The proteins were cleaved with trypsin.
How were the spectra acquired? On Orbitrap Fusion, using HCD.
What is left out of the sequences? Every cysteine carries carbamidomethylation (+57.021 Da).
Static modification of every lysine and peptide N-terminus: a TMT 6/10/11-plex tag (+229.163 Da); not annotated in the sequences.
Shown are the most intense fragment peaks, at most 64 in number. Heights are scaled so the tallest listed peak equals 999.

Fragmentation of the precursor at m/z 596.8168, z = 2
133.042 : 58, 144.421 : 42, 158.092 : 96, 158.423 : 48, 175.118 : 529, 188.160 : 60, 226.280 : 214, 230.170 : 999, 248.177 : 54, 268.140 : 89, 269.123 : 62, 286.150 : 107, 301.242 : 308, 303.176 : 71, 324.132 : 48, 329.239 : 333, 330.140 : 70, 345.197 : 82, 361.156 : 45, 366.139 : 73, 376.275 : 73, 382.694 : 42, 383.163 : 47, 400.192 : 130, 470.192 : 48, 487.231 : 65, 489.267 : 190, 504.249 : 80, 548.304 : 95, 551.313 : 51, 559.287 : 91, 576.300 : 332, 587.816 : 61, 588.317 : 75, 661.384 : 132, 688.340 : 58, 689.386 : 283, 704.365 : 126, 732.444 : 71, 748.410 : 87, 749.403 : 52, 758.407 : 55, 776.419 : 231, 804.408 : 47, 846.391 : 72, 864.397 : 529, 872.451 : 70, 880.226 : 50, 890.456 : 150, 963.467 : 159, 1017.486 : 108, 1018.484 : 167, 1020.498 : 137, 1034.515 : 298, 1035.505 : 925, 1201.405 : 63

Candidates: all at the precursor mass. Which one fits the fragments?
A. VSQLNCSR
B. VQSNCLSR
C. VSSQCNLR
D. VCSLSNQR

D, i.e. VCSLSNQR. The b and y ion matches total 3 for A, 4 for B, 3 for C and 11 for D.

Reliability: 99%
Explained peaks: C(cam) immonium at 133.042; y1-NH3 at 158.092; y1 at 175.118; whole tag at 230.170; y2-NH3 at 286.150; a1 at 301.242; y2 at 303.176; b1 at 329.239; internal SNQ at 330.140; internal CSL at 361.156; y3-NH3 at 400.192; b2 at 489.267; y4 at 504.249; a3 at 548.304; b3 at 576.300; prec-H2O²⁺ at 587.816; prec-H2O²⁺ iso1 at 588.317; a4 at 661.384; b4 at 689.386; y6 at 704.365; b5-H2O at 758.407; b5 at 776.419; y7-H2O at 846.391; y7 at 864.397; b6-H2O at 872.451; b6 at 890.456